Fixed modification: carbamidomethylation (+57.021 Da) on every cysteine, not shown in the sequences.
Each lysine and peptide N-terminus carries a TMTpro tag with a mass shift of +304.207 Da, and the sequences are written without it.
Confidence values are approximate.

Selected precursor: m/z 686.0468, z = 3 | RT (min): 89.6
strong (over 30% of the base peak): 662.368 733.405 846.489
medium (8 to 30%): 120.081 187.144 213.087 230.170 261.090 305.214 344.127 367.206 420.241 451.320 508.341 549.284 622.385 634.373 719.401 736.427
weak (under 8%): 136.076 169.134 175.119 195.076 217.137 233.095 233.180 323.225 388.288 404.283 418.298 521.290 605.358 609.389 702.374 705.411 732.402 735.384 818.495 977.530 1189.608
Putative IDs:
1. DEIAIMETINNGK (confidence 0.99)
Modifications: only the fixed ones; Calculated monoisotopic mass: 2055.1167 Da; Share of listed intensity explained: 75%; Cleavages seen: 10 of 12; Protein: 4-trimethylaminobutyraldehyde dehydrogenase (Aldh9a1, Q9JLJ3); Protein positions: 89-101; Protein's organism: Rattus norvegicus
Fragment assignments:
733.405,b4
846.489,b5
662.368,b3
549.284,b2
508.341,y2
451.320,y1
305.214,intact tag
736.427,y4
420.241,b1
622.385,y3
634.373,a3
261.090,int(ME)
719.401,y4-NH3
977.530,b6
705.411,a4
818.495,a5
521.290,a2
1189.608,b8-H2O
233.095,int(ME-CO)
605.358,y3-NH3

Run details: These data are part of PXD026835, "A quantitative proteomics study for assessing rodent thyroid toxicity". The biological material was derived from Rattus norvegicus. Recorded for this sample: strain: Wistar (RjHan:WI), male; material: liver; fraction: 2. enzyme=trypsin. For these measurements the instrument was Q Exactive HF and fragmentation was done by HCD.